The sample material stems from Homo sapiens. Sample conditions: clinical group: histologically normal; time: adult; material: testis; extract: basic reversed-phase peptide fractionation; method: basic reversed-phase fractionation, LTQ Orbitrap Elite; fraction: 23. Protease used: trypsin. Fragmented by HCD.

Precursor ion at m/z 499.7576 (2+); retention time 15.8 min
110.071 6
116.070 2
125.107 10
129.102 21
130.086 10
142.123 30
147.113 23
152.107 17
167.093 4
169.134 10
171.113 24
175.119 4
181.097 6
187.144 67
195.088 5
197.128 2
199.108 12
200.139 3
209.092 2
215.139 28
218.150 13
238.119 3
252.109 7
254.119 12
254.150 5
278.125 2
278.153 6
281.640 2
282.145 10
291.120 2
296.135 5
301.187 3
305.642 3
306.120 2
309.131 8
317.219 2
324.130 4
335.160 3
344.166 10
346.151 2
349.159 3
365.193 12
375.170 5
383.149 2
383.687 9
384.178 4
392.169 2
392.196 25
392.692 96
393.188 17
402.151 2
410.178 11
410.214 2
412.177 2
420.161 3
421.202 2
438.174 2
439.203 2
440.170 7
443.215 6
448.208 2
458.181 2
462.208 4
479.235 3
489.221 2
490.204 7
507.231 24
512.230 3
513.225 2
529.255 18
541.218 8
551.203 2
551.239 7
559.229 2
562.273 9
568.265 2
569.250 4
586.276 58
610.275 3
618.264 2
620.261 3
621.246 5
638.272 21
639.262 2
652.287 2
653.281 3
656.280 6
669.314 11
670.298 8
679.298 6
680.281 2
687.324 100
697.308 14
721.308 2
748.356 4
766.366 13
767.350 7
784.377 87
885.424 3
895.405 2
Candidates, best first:
#1 LTPTGHNMK, probability 0.99
Share of listed intensity explained: 74% | Bond coverage: 8 of 8 | Taxon: Homo sapiens
Labelled peaks: 147.113 y1 +K, 278.153 y2 +M, 392.196 y3 +N, 529.255 y4 +H, 586.276 y5 +G, 687.324 y6 +T, 344.166 y6 2+, 784.377 y7 +P, 392.692 y7 2+, 885.424 y8 +T, 443.215 y8 2+, 215.139 b2 +LT, 129.102 y1-H2O, 130.086 y1-NH3, 375.170 y3-NH3, 512.230 y4-NH3, 569.250 y5-NH3, 669.314 y6-H2O, 670.298 y6-NH3, 335.160 y6-H2O 2+, 766.366 y7-H2O, 767.350 y7-NH3, 383.687 y7-H2O 2+, 384.178 y7-NH3 2+, 197.128 b2-H2O, 187.144 a2, 167.093 internal GH-CO, 171.113 internal TP-CO, 181.097 internal TP-H2O, 195.088 internal GH, 199.108 internal TP, 252.109 internal HN, 278.125 internal TGH-H2O, 296.135 internal TGH, 309.131 internal GHN, 383.149 internal HNM, 393.188 internal PTGH, 410.178 internal TGHN, 440.170 internal GHNM, 507.231 internal PTGHN, 638.272 internal PTGHNM, 110.071 H immonium